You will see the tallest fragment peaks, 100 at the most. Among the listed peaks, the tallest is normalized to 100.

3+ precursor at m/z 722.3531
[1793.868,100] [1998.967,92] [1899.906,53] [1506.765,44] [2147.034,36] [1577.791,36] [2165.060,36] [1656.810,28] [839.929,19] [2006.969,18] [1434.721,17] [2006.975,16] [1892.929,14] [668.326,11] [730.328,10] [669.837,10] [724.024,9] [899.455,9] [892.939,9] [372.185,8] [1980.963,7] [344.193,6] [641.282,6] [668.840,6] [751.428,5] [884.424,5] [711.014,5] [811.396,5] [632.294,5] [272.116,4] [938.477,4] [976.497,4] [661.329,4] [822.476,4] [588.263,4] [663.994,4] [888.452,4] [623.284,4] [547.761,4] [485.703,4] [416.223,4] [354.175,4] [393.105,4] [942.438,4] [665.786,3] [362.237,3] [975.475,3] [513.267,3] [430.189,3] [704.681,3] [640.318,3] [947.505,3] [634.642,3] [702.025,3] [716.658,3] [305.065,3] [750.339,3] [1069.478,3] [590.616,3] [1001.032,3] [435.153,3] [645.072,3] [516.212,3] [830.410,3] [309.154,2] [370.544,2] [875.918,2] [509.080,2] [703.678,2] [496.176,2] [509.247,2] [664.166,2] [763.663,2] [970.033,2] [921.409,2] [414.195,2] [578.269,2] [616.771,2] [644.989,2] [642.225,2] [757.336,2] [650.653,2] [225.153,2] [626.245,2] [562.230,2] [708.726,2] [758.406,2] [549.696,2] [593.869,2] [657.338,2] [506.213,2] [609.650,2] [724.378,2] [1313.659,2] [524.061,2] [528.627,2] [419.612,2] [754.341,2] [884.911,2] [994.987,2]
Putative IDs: {"GTGGVDTAAVGSVFDVSNADRLG": "98%"}
Monoisotopic mass: 2164.0396 Da
Precursor mass error: -1.0 ppm
Bond coverage: 11 of 22
Peptide ends: one end was not made by the enzyme
Order not shown by the fragments: G1-T2, S12-D15, V16-G23
Fragment matches: 344.193 a5; 354.175 b5-H2O; 372.185 b5; 416.223 y8^2; 588.263 b7; 640.318 y12^2; 641.282 b8-H2O; 668.840 y13^2; 730.328 b9; 811.396 b10-H2O; 839.929 y17^2; 975.475 y20^2; 994.987 y21-H2O^2; 1506.765 y15; 1577.791 y16; 1793.868 y18; 1892.929 y19; 2006.975 y21; 2165.060 precursor

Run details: The sample was sourced from Homo sapiens. enzyme=trypsin. MS instrument: timsTOF Pro | fragmentation: CID.